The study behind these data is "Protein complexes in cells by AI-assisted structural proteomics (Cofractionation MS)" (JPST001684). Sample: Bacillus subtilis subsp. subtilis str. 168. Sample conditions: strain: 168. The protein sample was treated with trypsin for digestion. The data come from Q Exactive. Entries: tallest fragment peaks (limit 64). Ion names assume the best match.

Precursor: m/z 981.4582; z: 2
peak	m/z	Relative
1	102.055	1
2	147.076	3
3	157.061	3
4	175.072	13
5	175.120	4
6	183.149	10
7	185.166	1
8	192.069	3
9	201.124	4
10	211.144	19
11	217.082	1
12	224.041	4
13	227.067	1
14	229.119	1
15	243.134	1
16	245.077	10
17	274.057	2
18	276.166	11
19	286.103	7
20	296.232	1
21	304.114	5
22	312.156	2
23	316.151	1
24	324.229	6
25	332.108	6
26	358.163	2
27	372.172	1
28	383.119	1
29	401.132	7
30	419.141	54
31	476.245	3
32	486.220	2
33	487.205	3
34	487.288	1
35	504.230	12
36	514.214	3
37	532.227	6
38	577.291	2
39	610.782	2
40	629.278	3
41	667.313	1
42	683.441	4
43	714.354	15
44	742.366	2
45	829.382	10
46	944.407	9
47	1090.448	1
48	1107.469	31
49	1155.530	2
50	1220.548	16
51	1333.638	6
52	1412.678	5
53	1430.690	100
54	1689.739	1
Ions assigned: 175.12 -> y1 +R, 276.17 -> y2 +T, 476.25 -> y4 +AE, 577.29 -> y5 +T, 714.35 -> y6 +H, 829.38 -> y7 +D, 944.41 -> y8 +D, 1107.47 -> y9 +Y, 1220.55 -> y10 +I, 610.78 -> y10++, 1333.64 -> y11 +L, 1430.69 -> y12 +P, 175.07 -> b2 +SS, 304.11 -> b3 +E, 419.14 -> b4 +D, 532.23 -> b5 +I, 629.28 -> b6 +P, 742.37 -> b7 +L, 1090.45 -> y9-NH3, 1412.68 -> y12-H2O, 157.06 -> b2-H2O, 286.10 -> b3-H2O, 401.13 -> b4-H2O, 514.21 -> b5-H2O, 147.08 -> a2, 504.23 -> a5, 183.15 -> internal-IP-CO, 201.12 -> internal-DI-CO, 211.14 -> internal-IP, 217.08 -> internal-SE, 227.07 -> internal-ED-H2O, 229.12 -> internal-DI, 245.08 -> internal-ED, 324.23 -> internal-IPL, 332.11 -> internal-SED, 358.16 -> internal-EDI, 487.29 -> internal-PLIY, 102.06 -> immonium E
Plausible peptides:
  SSEDIPLIYDDHTAETR (confidence 99%)
Formula: C83H128N22O33
Monoisotopic mass: 1960.9014 Da
Precursor mass error: +0.2 ppm
Explained intensity: 92%
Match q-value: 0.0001
Protein's organism: Bacillus subtilis
Precursor neutral mass: 1960.902 Da